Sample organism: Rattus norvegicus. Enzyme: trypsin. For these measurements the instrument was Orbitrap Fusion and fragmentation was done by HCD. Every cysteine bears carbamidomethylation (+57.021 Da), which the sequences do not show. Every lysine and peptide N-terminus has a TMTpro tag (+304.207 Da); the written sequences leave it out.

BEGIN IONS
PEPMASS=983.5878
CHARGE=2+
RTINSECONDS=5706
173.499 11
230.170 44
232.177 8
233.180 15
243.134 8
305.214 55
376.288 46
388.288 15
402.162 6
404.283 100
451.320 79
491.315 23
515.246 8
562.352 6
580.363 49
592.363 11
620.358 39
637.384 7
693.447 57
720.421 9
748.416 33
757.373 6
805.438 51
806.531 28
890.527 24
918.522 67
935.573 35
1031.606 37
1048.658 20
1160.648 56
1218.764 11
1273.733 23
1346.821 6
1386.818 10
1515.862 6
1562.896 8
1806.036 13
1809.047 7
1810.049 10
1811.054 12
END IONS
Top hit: VSEQGLIEILEK
Posterior probability: 0.99
Calculated mass: 1965.1643 Da | Mass error: -1.7 ppm | Cleavages seen: 11 of 11 | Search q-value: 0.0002 | Protein match: Programmed cell death 5 (Pdcd5, A0ABK0M823) | Protein positions: 98-109 | Neutral mass: 1965.161 Da
Peak labels: 404.283 -> b1, 451.320 -> y1, 918.522 -> b6, 693.447 -> y3, 1160.648 -> b8, 305.214 -> intact tag, 805.438 -> b5, 580.363 -> y2, 376.288 -> a1, 620.358 -> b3, 1031.606 -> b7, 935.573 -> y5, 748.416 -> b4, 806.531 -> y4, 890.527 -> a6, 491.315 -> b2, 1273.733 -> b9, 1048.658 -> y6, 1218.764 -> y8, 592.363 -> a3, 1386.818 -> b10, 720.421 -> a4, 1562.896 -> y11, 243.134 -> internal IE, 1346.821 -> y9, 402.162 -> internal SEQG, 1515.862 -> b11, 562.352 -> y2-H2O